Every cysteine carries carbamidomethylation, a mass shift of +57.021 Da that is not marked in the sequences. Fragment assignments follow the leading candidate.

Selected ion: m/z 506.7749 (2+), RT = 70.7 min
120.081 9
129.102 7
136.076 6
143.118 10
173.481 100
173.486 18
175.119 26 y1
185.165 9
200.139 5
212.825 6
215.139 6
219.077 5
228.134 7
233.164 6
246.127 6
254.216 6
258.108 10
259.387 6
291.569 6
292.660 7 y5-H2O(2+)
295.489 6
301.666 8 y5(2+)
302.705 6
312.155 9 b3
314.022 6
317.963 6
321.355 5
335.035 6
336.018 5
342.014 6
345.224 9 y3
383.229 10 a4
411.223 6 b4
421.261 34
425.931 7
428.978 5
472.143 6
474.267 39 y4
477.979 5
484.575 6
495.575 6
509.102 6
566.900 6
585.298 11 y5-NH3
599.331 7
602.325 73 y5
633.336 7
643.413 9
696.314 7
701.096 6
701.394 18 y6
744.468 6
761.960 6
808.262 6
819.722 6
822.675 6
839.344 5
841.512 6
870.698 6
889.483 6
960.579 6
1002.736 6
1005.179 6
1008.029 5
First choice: (-17.03)-QSLVQEAVR
Confidence: 99%
PTMs: cyclisation to pyroglutamate on the N-terminus | Theoretical neutral mass: 1011.5349 Da | Error: +0.3 ppm | Intensity explained: 32% | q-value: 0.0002 | From protein: NADP-dependent oxidoreductase domain-containing protein (CHLRE_10g461900v5, A0A2K3DBZ5) | Residues: 316-324 | Taxon: Chlamydomonas reinhardtii | Residues whose order the peaks leave open: Q1-L3, A7-V8

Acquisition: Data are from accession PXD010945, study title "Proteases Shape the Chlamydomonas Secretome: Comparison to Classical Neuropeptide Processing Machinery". The analysed material came from Chlamydomonas reinhardtii. Experimental condition: material: soluble secretome of mating gametes; extract: SDS-PAGE gel slice, tryptic digest. The digest was prepared with trypsin. Which instrument and fragmentation? Orbitrap Fusion and HCD.